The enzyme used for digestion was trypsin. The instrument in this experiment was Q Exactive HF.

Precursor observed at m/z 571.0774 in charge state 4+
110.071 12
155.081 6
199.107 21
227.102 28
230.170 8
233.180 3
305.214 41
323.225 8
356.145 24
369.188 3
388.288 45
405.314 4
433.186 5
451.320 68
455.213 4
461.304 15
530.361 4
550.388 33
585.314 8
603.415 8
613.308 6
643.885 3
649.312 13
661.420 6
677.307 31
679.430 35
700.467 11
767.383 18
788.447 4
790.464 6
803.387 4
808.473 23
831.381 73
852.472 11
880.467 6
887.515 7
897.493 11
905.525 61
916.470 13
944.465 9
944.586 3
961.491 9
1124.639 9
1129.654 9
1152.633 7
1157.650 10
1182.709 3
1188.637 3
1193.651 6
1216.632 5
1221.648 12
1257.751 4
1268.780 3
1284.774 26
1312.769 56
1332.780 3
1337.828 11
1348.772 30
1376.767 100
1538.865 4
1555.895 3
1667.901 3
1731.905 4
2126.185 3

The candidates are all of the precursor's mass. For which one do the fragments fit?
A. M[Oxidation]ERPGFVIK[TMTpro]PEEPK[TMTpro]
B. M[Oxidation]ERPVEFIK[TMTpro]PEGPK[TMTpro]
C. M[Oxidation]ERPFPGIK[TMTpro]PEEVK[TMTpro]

C, that is, M[Oxidation]ERPFPGIK[TMTpro]PEEVK[TMTpro].

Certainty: 0.98
Matched peaks: y1 451.320 | y2 550.388 | y3 679.430 | y4 808.473 | y5 905.525 | y6 1337.828 | b3 433.186 | b5 677.307 | b7 831.381 | b8 944.465 | b9 1376.767 | b12 1731.905 | y3-H2O 661.420 | y4-H2O 790.464 | y5-H2O 887.515 | b3-CH4SO 369.188 | b5-CH4SO 613.308 | b7-CH4SO 767.383 | b8-CH4SO 880.467 | b9-CH4SO 1312.769 | b11-CH4SO 1538.865 | b12-CH4SO 1667.901 | a5 649.312 | a7 803.387 | a8 916.470 | a9 1348.772 | int PG 155.081 | int PE-CO 199.107 | int PE 227.102 | int PEE 356.145 | int PEEV 455.213 | int K[TMTpro]P 530.361 | int GIK[TMTpro] 603.415 | int PGIK[TMTpro] 700.467 | int K[TMTpro]PEE 788.447 | int PFPGIK[TMTpro] 944.586 | intact tag 305.214